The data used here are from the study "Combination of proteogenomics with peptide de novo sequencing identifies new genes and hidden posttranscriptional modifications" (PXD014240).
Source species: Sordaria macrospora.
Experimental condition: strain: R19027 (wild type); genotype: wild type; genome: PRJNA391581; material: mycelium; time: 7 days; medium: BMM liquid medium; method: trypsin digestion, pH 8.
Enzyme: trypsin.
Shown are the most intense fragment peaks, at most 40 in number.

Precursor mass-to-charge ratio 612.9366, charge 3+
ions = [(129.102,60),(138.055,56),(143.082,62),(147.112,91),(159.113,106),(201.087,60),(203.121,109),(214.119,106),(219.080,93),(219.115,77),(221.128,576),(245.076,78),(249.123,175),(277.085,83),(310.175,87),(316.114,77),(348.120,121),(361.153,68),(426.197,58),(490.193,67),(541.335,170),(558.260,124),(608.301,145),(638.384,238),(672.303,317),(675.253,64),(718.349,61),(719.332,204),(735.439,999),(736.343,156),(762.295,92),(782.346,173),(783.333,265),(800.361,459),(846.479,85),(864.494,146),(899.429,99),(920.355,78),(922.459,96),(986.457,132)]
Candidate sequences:
1) TFAEDESASVQNTM[Oxidation]YK (prob. 99%)
Modified residues: oxidation on M14
Formula: C77H117N19O31S
Calculated monoisotopic mass: 1835.7884 Da
Share of listed intensity explained: 52%
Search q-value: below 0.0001
Residues the ladder does not order: T1-F2, A3-A8, T13-M14
Interpreted peaks: a(2) at 221.128 | y(6) at 800.361 | y(5) at 672.303 | y(6)-NH3 at 783.333 | b(2) at 249.123 | y(6)-H2O at 782.346 | y(5)-CH4SO at 608.301 | y(8) at 986.457 | y(4) at 558.260 | y(7) at 899.429 | y(8)-CH4SO at 922.459 | b(7)-H2O at 762.295 | y(1) at 147.112 | y(2) at 310.175 | int ED at 245.076 | b(9)-H2O at 920.355 | int FA at 219.115 | int AED at 316.114 | int AE at 201.087 | y(1)-H2O at 129.102